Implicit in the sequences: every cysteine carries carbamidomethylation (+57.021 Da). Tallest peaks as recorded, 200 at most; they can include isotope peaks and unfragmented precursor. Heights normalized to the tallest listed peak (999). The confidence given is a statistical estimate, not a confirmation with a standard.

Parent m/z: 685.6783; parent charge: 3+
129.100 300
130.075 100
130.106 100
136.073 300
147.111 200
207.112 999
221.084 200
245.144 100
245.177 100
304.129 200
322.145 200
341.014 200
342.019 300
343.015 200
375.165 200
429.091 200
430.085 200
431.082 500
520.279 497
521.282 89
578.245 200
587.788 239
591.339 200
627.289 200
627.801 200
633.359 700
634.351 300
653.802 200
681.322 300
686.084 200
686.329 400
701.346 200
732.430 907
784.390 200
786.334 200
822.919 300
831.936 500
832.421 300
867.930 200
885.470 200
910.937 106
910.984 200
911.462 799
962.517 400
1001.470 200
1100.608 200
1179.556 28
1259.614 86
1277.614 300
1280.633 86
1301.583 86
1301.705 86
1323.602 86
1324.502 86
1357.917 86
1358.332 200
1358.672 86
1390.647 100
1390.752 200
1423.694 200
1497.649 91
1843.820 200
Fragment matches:
147.111,y1 +K
520.279,y5
633.359,y6 +L
732.430,y7 +V
962.517,y9 +TE
1277.614,y12 +DEA
831.936,y16(2+)
910.984,y18(2+) +SA
322.145,b3 +AYS
1323.602,b13
911.462,b18(2+)
1259.614,y12-H2O
822.919,y16-H2O(2+)
304.129,b3-H2O
375.165,b4-H2O
653.802,b13-NH3(2+)
207.112,a2
136.073,immonium Y
521.282,y5 isotope
Peptide candidates: {"AYSASGKLDEATEVLSQASK": 0.90}
Chemical formula: C87H143N23O34
Precursor error: -1.8 ppm
Explained intensity: 47%
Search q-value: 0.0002
Measured neutral mass: 2054.013 Da
Stretches of unproven order: A1-Y2, S5-L8, D9-A11, T12-E13, S16-A18

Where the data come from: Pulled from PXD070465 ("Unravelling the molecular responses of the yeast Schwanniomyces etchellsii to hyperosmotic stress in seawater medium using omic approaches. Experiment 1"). Schwanniomyces etchellsii was grown in freshwater-based (YPD) or seawater-based (SW-YPD) medium and sampled at different growth stages. Proteomes were compared to find molecular features behind its halotolerance. Recorded for this sample: organism: Schwanniomyces etchellsii; strain: CECT 11406; material: yeast cells. Protease used: trypsin. MS instrument: TripleTOF 6600+.